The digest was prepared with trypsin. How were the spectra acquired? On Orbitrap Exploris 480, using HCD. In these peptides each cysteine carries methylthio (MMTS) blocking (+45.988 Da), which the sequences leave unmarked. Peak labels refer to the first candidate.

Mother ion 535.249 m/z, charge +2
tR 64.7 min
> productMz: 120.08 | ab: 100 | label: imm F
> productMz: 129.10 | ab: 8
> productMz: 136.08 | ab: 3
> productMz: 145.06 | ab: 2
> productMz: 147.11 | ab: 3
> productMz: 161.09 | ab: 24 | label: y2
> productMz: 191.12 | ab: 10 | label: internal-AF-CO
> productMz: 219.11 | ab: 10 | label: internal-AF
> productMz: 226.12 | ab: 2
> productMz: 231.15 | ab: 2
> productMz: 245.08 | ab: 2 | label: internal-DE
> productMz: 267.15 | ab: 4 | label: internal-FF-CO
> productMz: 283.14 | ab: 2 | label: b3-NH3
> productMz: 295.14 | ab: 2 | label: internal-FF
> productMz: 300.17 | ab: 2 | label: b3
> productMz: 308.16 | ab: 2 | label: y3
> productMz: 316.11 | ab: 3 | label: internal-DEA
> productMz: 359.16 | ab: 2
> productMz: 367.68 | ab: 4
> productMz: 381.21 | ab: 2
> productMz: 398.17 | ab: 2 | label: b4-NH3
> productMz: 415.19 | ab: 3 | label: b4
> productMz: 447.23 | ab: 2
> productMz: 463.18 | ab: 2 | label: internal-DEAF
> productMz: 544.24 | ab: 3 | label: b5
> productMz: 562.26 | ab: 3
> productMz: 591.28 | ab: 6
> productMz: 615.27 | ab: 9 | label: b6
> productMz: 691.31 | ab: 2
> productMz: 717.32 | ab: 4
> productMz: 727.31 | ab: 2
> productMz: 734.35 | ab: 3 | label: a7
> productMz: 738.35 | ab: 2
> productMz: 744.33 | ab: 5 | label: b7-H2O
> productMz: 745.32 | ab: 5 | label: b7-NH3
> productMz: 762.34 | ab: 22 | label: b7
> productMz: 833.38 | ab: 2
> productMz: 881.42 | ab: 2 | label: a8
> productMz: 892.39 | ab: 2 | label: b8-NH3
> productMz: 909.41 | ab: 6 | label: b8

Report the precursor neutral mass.
The expression (m/z − 1.00728) × 2 evaluates to 1068.483 Da.

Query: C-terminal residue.
Alanine, A.

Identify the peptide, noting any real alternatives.
- GNKDEAFFAA, probability 99%

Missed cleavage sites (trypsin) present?
Number missed: 1, directly after K3.

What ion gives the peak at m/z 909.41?
The ion b8 gives the peak at m/z 909.41; it corresponds to the first 8 residues (GNKDEAFF), charge 1+.